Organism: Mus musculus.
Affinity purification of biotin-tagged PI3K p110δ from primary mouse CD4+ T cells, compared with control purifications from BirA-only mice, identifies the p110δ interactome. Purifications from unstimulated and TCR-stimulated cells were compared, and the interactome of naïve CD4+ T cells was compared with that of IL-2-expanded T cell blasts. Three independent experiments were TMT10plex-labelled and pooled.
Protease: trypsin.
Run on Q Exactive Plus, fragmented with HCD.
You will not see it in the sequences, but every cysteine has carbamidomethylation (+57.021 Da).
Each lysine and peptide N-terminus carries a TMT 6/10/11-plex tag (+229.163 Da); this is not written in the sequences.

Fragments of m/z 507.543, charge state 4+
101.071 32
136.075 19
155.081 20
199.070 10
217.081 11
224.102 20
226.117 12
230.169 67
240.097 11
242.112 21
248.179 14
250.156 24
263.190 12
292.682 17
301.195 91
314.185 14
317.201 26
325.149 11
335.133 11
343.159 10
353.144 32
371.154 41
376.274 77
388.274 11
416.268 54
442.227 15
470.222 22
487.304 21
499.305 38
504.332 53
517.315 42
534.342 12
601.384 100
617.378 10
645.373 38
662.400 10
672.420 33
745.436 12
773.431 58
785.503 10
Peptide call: SVTQQPGSEVIAPQK
ID confidence: 99%
Not ruled out: none
Modified residues: only the fixed ones | Monoisotopic mass: 2026.1464 Da | Residues the ladder does not order: P6-V10
Annotation:
* 101.071 = Q immonium
* 155.081 = int(PG)
* 199.070 = int(SE-H2O)
* 217.081 = int(SE)
* 224.102 = int(PGS-H2O)
* 226.117 = int(QP)
* 230.169 = cleaved tag
* 242.112 = int(PGS)
* 292.682 = y3-NH3²⁺
* 301.195 = y3²⁺
* 317.201 = b1
* 371.154 = int(PGSE)
* 376.274 = y1
* 388.274 = a2
* 416.268 = b2
* 470.222 = int(PGSEV)
* 487.304 = y2-NH3
* 499.305 = b3-H2O
* 504.332 = y2
* 517.315 = b3
* 601.384 = y3
* 617.378 = a4
* 645.373 = b4
* 672.420 = y4
* 745.436 = a5
* 773.431 = b5
* 785.503 = y5